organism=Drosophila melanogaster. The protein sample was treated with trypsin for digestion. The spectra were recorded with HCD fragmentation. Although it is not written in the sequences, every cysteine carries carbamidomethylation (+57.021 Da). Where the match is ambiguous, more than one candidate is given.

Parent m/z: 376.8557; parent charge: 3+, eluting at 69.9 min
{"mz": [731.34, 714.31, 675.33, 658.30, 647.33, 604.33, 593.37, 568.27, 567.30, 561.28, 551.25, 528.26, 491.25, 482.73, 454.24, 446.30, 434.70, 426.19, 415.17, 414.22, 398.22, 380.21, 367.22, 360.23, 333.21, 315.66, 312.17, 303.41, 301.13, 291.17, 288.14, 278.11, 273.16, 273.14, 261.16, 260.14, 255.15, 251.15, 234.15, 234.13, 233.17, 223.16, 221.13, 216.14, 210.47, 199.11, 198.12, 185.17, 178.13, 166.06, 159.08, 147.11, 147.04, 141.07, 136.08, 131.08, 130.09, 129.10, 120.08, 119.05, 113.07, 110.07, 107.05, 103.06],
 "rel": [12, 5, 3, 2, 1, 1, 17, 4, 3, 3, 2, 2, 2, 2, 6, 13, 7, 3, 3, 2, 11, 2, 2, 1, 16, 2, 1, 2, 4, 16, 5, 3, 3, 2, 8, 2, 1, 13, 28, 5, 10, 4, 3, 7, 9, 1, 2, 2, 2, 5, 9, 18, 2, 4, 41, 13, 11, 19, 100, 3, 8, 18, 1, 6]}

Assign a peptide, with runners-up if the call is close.
#1 FLHYNYGSK [confident]

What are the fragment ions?
- 120.08: immonium F
- 136.08: immonium Y
- 234.15: y2
- 129.10: y1-H2O
- 147.11: y1
- 110.07: immonium H
- 291.17: y3
- 251.15: int. LH
- 731.34: y6
- 398.22: b3
- 130.09: y1-NH3
- 233.17: a2
- 261.16: b2
- 216.14: y2-H2O
- 434.70: y7++
- 454.24: y4
- 714.31: y6-NH3
- 301.13: int. HY
- 223.16: int. LH-CO
- 568.27: y5
- 561.28: b4
- 675.33: b5
- 278.11: int. YN
- 415.17: int. HYN
- 426.19: y7-NH3++
- 273.16: y3-H2O
- 380.21: b3-H2O
- 273.14: int. HY-CO
- 658.30: b5-NH3
- 414.22: int. LHY
- 551.25: y5-NH3
- 528.26: int. LHYN
- 482.73: y8-NH3++
- 491.25: y8++
- 647.33: a5

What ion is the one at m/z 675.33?
The m/z 675.33 peak is b5, meaning the first 5 residues (FLHYN), charge 1+.

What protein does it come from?
Mitochondrial pyruvate carrier 1 (Mpc1, Q7KSC4), residues 95 to 103.

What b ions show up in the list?
b2, b3, b4 and b5.